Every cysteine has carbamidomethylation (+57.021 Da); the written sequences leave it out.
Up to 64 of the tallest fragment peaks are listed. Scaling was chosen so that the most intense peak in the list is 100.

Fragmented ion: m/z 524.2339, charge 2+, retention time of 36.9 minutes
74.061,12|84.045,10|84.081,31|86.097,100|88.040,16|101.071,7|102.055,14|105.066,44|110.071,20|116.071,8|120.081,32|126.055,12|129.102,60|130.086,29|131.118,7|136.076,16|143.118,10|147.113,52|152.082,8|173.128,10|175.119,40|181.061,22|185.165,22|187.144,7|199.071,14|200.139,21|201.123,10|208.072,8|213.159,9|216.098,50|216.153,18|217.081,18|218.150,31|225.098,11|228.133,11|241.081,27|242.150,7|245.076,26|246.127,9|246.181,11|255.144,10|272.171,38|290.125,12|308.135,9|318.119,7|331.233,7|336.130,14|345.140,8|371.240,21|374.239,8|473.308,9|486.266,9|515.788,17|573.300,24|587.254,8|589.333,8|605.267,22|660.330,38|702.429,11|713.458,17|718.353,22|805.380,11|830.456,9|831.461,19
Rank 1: [+42.0106]-TDESSDVPR - 99%
Theoretical neutral mass: 1046.4516 Da
Precursor mass error: +1.5 ppm
Explained intensity: 22%
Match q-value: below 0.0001
Protein: F-actin-uncapping protein LRRC16A (Carmil1, Q6EDY6)
Position in protein: 2-10
Taxon: Mus musculus
Fragment matches: 175.12 y1; 660.33 y6; 272.17 y2; 241.08 b2-18; 573.30 y5; 371.24 y3; 88.04 Imm-D; 102.06 Imm-E; 74.06 Imm-T; 255.14 y2-17; 84.05 Imm-E-18; 486.27 y4; 116.07 a1

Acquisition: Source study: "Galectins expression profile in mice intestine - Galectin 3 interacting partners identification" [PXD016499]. Derived from Mus musculus. The sample: strain: C57BL/6; material: jejunum enterocytes. Proteins were subjected to digestion with trypsin. Acquired with HCD fragmentation.